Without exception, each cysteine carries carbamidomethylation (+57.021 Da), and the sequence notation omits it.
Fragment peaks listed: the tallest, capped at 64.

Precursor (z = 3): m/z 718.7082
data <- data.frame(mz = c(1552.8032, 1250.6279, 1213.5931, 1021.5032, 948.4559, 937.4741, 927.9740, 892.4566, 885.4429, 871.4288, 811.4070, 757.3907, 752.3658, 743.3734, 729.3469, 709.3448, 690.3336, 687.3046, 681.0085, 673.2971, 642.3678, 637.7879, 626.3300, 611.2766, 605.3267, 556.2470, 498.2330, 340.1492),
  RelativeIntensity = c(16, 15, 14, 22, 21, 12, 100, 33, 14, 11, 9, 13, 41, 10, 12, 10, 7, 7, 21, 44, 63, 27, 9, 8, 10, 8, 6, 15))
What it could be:
1) IWAYIKEHDLQDPQNKR [90%]
Precursor mass error: +0.5 ppm
Share of listed intensity explained: 48%
Order taken from the database: Y4-K6, H8-L10, P13-R17
Annotation:
- b10-H2O++, 626.3300
- y5, 642.3678
- y16+++, 681.0085
- y11++, 690.3336
- y6, 757.3907
- y7, 885.4429
- y14++, 892.4566
- y15++, 927.9740
- y10, 1250.6279

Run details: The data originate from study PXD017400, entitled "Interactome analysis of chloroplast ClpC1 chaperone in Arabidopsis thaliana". Sample organism: Arabidopsis thaliana. Sample conditions: material: rosette leaf, StrepTactin affinity eluate. The peptides result from digestion with trypsin. Measurements were performed with Q Exactive as the instrument.